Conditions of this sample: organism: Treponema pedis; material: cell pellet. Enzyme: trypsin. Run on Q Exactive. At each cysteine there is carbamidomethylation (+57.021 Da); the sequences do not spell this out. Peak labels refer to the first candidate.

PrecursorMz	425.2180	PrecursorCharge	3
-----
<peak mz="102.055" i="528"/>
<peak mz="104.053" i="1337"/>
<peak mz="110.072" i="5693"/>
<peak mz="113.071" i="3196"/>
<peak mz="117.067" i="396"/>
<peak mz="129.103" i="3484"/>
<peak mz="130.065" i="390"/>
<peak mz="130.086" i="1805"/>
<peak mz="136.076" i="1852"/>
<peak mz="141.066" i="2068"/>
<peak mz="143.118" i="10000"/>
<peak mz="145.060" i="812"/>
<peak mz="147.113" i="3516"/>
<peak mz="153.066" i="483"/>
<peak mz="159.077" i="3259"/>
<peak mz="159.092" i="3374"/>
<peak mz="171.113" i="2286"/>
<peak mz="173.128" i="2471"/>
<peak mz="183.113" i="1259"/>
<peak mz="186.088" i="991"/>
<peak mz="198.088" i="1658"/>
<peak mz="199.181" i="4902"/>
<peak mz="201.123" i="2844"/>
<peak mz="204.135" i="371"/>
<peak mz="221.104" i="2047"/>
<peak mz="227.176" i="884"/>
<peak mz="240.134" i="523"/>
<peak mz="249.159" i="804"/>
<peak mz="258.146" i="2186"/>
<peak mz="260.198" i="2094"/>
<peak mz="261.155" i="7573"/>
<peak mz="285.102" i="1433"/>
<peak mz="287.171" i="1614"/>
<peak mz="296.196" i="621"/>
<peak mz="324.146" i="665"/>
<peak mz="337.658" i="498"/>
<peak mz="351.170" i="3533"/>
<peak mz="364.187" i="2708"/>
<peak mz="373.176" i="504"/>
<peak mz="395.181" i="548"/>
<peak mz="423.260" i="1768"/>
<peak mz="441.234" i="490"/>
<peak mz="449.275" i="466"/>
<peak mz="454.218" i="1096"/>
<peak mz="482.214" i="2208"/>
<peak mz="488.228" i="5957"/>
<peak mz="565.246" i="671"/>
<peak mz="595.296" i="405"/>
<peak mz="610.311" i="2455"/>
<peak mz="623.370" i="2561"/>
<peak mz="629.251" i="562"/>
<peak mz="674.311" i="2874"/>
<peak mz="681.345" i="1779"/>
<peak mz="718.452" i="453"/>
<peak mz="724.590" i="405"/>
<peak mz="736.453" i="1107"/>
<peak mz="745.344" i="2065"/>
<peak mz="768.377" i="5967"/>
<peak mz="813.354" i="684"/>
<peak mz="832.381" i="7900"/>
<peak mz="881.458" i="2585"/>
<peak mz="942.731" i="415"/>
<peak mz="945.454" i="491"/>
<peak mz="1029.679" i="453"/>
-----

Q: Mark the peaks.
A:
147.11,y1
204.14,y2
351.17,y3
488.23,y4
674.31,y5
337.66,y5++
745.34,y6
373.18,y6++
832.38,y7
945.45,y8
159.08,b2
129.10,y1-H2O
130.09,y1-NH3
287.17,y3-CH4SO
610.31,y5-CH4SO
681.35,y6-CH4SO
768.38,y7-CH4SO
881.46,y8-CH4SO
141.07,b2-H2O
198.09,b3-H2O
240.13,internal-SGI-H2O
258.15,internal-SGI
395.18,internal-AWH
482.21,internal-SAWH
104.05,imm(M)
110.07,imm(H)
159.09,imm(W)

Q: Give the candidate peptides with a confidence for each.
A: ASGILSAWHM[Oxidation]GK
ID confidence: secure

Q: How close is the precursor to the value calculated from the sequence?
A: Using the theoretical m/z of 425.2168, one obtains an error of +2.9 ppm.

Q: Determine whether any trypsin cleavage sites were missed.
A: Zero missed sites.